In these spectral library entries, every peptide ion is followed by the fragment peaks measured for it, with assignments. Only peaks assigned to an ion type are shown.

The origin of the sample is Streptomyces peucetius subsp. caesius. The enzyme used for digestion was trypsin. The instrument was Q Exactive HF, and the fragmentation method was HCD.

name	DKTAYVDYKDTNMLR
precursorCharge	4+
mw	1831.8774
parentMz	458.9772
	877.454:16 y7+
	749.358:59 y6+
	634.336:31 y5+
	579.280:25 b5+
	533.285:7 y4+
	520.763:8 y8++
	439.232:22 y7++
	430.722:7 y7-NH3++
	419.239:13 y3+
	416.210:14 b4+
	288.204:28 y2+
	271.177:10 y2-NH3+
	244.129:11 b2+
	226.119:13 b2-H2O+
	175.119:61 y1+
	173.092:22 b3++
	158.093:12 y1-NH3+
	136.076:100 Y immonium
Match probability: 0.99

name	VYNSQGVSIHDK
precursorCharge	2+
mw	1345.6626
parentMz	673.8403
	1084.529:20 y10+
	970.497:25 y9+
	866.434:15 y8-NH3+
	755.403:41 y7+
	599.313:28 y5+
	512.277:7 y4+
	399.199:34 y3+
	377.183:8 b3+
	285.154:8 internal QGV
	278.113:11 internal YN
	263.140:18 b2+
	262.141:11 y2+
	253.093:15 internal HD
	235.145:73 a2+
	216.099:10 internal SQ
	147.113:7 y1+
	136.076:100 Y immonium
	130.086:5 y1-NH3+
	129.103:10 y1-H2O+
	110.072:6 H immonium
	101.071:6 Q immonium
Match probability: 0.99

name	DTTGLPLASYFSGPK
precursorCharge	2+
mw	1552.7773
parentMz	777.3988
	1236.668:4 y12+
	1066.558:100 y10+
	1048.548:5 y10-H2O+
	969.506:9 y9+
	856.420:23 y8+
	785.384:13 y7+
	698.354:6 y6+
	535.292:10 y5+
	533.784:6 y10++
	488.237:6 b5+
	470.224:9 b5-H2O+
	460.240:8 a5+
	388.221:14 y4+
	375.151:20 b4+
	357.141:43 b4-H2O+
	301.186:7 y3+
	300.120:12 b3-H2O+
	282.180:7 internal PLA
	272.163:5 internal TGL
	244.167:9 y2+
	242.114:3 internal SGP
	235.109:4 internal FS
	226.155:3 y2-H2O+
	217.082:14 b2+
	211.144:11 internal LP
	203.103:4 internal TT
	199.072:9 b2-H2O+
	189.087:6 a2+
	185.092:5 internal TT-H2O
	183.150:15 internal LP-CO
	171.113:6 internal GL
	159.077:7 internal TG
	147.113:5 y1+
	143.118:4 internal GL-CO
	136.076:5 Y immonium
	130.086:5 y1-NH3+
	129.103:6 y1-H2O+
	120.081:8 F immonium
Match probability: 0.99

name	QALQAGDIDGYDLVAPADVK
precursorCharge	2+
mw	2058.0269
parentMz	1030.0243
	1618.802:14 y16+
	1547.764:17 y15+
	1375.693:10 y13+
	1262.630:18 y12+
	1147.605:21 y11+
	927.511:9 y9+
	812.484:10 y8+
	699.401:9 y7+
	667.305:10 b7-NH3+
	666.318:9 b7-H2O+
	600.336:58 y6+
	529.299:100 y5+
	495.258:18 b5-NH3+
	424.218:18 b4-NH3+
	423.240:13 b4-H2O+
	383.191:14 internal PADV
	372.150:8 internal QAGD
	361.208:12 y3+
	355.158:6 internal APAD
	313.187:40 b3+
	296.161:29 b3-NH3+
	295.177:9 b3-H2O+
	284.125:29 internal PAD
	268.165:10 internal VAP
	246.182:21 y2+
	242.150:22 internal LQ
	200.103:29 b2+
	187.072:7 internal AD
	183.077:6 b2-NH3+
	182.092:13 b2-H2O+
	172.108:11 a2+
	169.097:8 internal AP
	147.113:8 y1+
Match probability: 0.99

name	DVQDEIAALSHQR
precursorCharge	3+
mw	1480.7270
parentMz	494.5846
	1139.576:3 y10+
	1024.550:5 y9+
	895.514:9 y8+
	878.495:3 y8-NH3+
	782.427:41 y7+
	711.390:29 y6+
	640.354:23 y5+
	625.318:6 y11-H2O++
	527.270:33 y4+
	510.245:3 y4-NH3+
	448.260:4 y8++
	391.715:9 y7++
	373.135:9 internal QDE
	358.160:5 internal DEI
	356.197:5 y6++
	355.124:7 internal QDE-H2O
	320.680:5 y5++
	303.179:9 y2+
	264.139:3 y4++
	245.077:19 internal DE
	244.093:8 internal QD
	243.135:3 internal EI
	227.065:8 internal DE-H2O
	217.082:6 internal DE-CO
	215.138:5 internal EI-CO
	215.103:12 b2+
	187.108:100 a2+
	185.129:4 internal IA
	175.119:14 y1+
	157.133:6 internal IA-CO
Match probability: 0.99